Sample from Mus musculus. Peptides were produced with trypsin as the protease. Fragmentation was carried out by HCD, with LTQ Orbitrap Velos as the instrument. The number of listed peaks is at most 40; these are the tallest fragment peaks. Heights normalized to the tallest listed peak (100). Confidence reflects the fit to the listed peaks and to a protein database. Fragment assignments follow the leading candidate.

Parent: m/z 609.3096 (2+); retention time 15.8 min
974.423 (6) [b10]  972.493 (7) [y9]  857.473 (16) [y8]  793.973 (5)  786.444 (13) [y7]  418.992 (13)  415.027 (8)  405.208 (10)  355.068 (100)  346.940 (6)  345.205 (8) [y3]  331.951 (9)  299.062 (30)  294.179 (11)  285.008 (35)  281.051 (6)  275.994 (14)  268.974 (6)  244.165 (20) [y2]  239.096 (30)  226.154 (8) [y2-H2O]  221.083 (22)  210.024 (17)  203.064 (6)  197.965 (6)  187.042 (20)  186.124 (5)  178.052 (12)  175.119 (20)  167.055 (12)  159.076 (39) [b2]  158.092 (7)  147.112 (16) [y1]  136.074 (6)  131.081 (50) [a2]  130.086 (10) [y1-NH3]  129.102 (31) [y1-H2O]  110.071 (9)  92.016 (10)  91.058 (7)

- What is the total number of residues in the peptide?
  12 residues in total.

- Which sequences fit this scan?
  #1 SASDAGIRDTPK (confident)

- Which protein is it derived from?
  SH3 and PX domain-containing protein 2A (Sh3pxd2a, O89032), residues 719 to 730.

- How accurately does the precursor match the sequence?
  From the calculated m/z, 609.3097, an error of -0.1 ppm follows.

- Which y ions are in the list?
  y1, y2, y3, y7, y8 and y9.

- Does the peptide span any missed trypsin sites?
  The enzyme failed to cut after R8, giving a count of 1.